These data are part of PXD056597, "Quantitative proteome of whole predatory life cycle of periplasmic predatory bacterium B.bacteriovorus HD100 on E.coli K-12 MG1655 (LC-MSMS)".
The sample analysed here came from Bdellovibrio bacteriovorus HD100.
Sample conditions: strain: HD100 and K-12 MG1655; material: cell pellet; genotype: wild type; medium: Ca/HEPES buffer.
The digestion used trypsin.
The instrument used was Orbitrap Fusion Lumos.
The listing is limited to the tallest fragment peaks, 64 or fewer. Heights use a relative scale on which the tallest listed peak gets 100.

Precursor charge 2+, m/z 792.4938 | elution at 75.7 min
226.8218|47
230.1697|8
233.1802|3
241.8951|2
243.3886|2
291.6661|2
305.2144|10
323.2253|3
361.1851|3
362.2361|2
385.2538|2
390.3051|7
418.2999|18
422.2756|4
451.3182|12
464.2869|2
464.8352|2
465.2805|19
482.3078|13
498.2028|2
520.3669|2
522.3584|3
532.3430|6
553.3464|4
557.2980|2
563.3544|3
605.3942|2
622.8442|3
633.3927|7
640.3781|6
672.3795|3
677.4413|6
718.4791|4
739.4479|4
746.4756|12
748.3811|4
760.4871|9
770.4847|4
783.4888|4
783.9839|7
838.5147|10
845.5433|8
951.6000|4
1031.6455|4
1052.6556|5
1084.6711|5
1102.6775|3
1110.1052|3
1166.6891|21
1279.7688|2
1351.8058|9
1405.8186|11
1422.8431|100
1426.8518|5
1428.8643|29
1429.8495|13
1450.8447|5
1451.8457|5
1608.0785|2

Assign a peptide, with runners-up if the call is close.
[TMTpro]-INTIVVSAPPLR
Confidence: 99%
Other contenders: none

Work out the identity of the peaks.
305.21: whole tag; 385.25: y3; 390.31: a1; 418.30: b1; 465.28: y4-NH3; 482.31: y4; 532.34: b2; 553.35: y5; 605.39: a3; 633.39: b3; 640.38: y6; 718.48: a4; 739.45: y7; 746.48: b4; 783.49: precursor-H2O++; 783.98: precursor-NH3++; 838.51: y8; 845.54: b5; 951.60: y9; 1031.65: b7; 1052.66: y10; 1084.67: b8-H2O; 1102.68: b8; 1166.69: y11; 1279.77: b10-NH3

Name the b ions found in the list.
b1, b2, b3, b4, b5, b7 and b8.

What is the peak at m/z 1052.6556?
What appears at m/z 1052.6556 is y10, namely the last 10 residues (TIVVSAPPLR), charge 1+.

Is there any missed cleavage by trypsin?
None were missed.